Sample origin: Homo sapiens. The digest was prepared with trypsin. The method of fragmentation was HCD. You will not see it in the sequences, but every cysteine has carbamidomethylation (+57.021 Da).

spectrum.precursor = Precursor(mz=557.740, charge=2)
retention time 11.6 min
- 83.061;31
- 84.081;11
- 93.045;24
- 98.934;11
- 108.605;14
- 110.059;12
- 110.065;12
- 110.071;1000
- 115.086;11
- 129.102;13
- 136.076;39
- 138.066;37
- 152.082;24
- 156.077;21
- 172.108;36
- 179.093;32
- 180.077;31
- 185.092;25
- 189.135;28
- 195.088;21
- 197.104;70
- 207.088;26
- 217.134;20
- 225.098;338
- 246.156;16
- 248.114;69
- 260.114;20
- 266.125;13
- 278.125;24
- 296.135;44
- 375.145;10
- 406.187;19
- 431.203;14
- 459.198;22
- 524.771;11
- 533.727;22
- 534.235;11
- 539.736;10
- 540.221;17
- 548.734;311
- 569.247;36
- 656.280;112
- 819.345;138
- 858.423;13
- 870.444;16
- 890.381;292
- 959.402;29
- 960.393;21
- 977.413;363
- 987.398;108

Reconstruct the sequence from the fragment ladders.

A neutral mass of 1113.465 Da follows from the precursor at m/z 557.740 with charge 2+.

y ions, from the C-terminus, starting at water plus a proton (19.018):
y ion 189.135: +170.117 = perhaps A + V, or G + L/I (order unknown)
y ion 246.156: +57.021 = G
y ion 406.187: +160.031 = C(+57.02)
y ion 569.247: +163.060 = Y
y ion 656.280: +87.033 = S
y ion 819.345: +163.065 = Y
y ion 890.381: +71.036 = A
y ion 977.413: +87.032 = S
Final y -> MH+: 137.06 = H

The b series goes from the N-terminus, and its starting value is a proton (1.007):
b2 225.098: +224.091 = perhaps H + S (order unknown)
b3 296.135: +71.037 = A
b4 459.198: +163.063 = Y

Putting the steps together: HSAYSYCG<170.117>. This is not a full sequence.

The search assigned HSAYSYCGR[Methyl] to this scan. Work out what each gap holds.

170.117 Da is R[Methyl], whose residues add up to 170.117.
The peptide's calculated mass is 1113.466 Da.

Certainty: almost certain
Assigned peaks: y1 +R[Methyl] 189.135; y2 +G 246.156; y3 +C 406.187; y4 +Y 569.247; y5 +S 656.280; y6 +Y 819.345; y7 +A 890.381; y8 +S 977.413; b2 +HS 225.098; b3 +A 296.135; b4 +Y 459.198; y1-NH3 172.108; y8-H2O 959.402; y8-NH3 960.393; b2-H2O 207.088; b3-H2O 278.125; a2 197.104; a4 431.203; precursor-H2O^2+ 548.734; Imm-H 110.071; Imm-Y 136.076